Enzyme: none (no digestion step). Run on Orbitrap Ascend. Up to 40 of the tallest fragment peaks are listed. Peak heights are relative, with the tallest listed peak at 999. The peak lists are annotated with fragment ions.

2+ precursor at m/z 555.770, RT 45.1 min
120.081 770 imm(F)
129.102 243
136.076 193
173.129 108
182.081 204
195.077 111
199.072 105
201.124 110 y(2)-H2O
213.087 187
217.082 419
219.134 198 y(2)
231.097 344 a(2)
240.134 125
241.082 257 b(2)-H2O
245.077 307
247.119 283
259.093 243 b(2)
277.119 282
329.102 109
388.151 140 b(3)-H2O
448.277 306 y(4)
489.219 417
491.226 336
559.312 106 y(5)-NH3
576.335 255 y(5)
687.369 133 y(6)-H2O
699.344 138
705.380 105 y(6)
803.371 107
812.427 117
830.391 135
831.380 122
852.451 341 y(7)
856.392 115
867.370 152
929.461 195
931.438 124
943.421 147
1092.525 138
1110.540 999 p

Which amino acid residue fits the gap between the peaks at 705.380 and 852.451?
Gap 147.071: phenylalanine (F), residue mass 147.068.

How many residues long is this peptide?
Peptide length = 9 residues.

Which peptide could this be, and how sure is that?
EEFEQKTSI
Match confidence: very high, 99%
Could also be: n/a

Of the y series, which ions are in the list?
y2, y4, y5, y6 and y7.